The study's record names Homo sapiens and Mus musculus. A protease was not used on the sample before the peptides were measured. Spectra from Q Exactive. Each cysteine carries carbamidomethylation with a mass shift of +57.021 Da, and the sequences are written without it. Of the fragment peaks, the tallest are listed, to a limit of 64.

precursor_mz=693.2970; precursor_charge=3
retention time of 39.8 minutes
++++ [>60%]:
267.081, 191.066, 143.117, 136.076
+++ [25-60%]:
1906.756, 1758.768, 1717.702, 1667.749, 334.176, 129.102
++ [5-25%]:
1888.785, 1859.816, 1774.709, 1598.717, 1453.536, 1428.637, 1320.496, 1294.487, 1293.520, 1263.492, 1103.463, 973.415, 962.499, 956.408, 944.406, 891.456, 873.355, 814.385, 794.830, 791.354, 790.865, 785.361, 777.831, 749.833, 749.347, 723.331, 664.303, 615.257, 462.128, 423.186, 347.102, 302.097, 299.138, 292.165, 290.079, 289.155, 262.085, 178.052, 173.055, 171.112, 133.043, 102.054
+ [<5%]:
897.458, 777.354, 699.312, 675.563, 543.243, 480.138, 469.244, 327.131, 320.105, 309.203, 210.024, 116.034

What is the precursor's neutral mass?
Evaluating 3 × (m/z − 1.00728) gives 2076.869 Da.

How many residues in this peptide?
17 residues.

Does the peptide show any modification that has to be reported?
No modification to report.

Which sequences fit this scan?
GIYYKCPCERGLTCEGD [0.99]

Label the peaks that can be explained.
| m/z | ion |
|---|---|
| 191.066 | y(2) |
| 320.105 | y(3) |
| 480.138 | y(4) |
| 1293.520 | y(11) |
| 1453.536 | y(12) |
| 171.112 | b(2) |
| 334.176 | b(3) |
| 785.361 | b(6) |
| 664.303 | b(10)^2 |
| 749.347 | b(12)^2 |
| 1598.717 | b(13) |
| 1758.768 | b(14) |
| 944.406 | b(15)^2 |
| 116.034 | y(1)-H2O |
| 173.055 | y(2)-H2O |
| 302.097 | y(3)-H2O |
| 462.128 | y(4)-H2O |
| 790.865 | b(13)-H2O^2 |
| 791.354 | b(13)-NH3^2 |
| 143.117 | a(2) |
| 262.085 | int TC |
| 290.079 | int CE |
| 292.165 | int YK |
| 299.138 | int YY-CO |
| 327.131 | int YY |
| 347.102 | int CEG |
| 615.257 | int YYKC |
| 102.054 | Imm-E |
| 133.043 | Imm-C(cam) |
| 136.076 | Imm-Y |

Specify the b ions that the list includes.
b2, b3, b6, b10, b12, b13, b14 and b15.